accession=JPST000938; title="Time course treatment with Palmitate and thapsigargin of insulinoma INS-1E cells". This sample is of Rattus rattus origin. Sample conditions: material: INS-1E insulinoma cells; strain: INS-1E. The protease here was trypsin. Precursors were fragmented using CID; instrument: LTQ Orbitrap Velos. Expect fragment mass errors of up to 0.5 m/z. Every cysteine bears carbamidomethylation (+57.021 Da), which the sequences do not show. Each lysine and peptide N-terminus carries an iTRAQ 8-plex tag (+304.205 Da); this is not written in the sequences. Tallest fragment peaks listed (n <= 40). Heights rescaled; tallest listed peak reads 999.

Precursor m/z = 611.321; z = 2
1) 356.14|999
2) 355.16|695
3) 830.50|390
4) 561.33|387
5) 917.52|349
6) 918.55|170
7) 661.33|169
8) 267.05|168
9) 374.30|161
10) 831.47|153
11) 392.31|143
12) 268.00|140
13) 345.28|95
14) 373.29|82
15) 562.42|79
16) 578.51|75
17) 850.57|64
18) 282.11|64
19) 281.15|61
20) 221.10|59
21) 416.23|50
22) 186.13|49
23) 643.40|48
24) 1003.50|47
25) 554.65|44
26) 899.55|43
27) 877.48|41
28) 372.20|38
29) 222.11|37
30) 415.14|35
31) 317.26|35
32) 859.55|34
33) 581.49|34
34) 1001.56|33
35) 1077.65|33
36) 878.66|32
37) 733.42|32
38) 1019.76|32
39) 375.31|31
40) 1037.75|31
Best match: SPGDSELGR
Match confidence: 98%
Could also be: n/a
Modifications: only the fixed ones; Chemical formula: C43[13C]7H84N15[15N]O19; Explained intensity: 31%; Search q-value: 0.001; Precursor neutral mass: 1220.627 Da
Labelled peaks:
345.28: y3
561.33: y5
281.15: y5++
733.42: y7
830.50: y8
392.31: b1
661.33: b4
877.48: b6
643.40: b4-H2O
859.55: b6-H2O
562.42: y5 M+1
831.47: y8 M+1